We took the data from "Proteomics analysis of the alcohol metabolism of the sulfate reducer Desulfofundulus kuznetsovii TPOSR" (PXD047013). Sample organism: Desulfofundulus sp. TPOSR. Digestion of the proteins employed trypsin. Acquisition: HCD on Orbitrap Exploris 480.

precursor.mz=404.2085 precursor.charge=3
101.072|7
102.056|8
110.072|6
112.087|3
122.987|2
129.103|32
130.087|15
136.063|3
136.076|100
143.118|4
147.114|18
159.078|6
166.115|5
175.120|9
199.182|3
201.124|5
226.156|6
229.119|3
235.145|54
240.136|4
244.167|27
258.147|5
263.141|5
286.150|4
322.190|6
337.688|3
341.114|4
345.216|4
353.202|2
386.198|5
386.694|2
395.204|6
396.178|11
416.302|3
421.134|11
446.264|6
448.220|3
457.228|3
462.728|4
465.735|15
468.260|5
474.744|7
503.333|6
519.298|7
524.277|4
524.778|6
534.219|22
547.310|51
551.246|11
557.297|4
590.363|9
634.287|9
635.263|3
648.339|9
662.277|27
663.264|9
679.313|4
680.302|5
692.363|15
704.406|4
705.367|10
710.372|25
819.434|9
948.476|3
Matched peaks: y1 (147.114), y3 (416.302), y4 (503.333), y5 (590.363), y6 (704.406), y7 (819.434), y8 (948.476), y8++ (474.744), y9++ (524.277), b2 (263.141), y1-H2O (129.103), y1-NH3 (130.087), y8-H2O++ (465.735), a2 (235.145), immonium E (102.056), immonium R-NH3 (112.087), immonium Y (136.076)
Peptide candidates:
* YVEDNSSIRK	99%
Modified residues: none | Elemental formula: C51H83N15O19 | Theoretical neutral mass: 1209.5990 Da | Mass error: +3.9 ppm | Explained intensity: 43% | Bonds covered: 8 of 9 | From protein: non-specific serine/threonine protein kinase (SAMN02745219_01301, A0A1M6EVT3) | Neutral mass: 1209.604 Da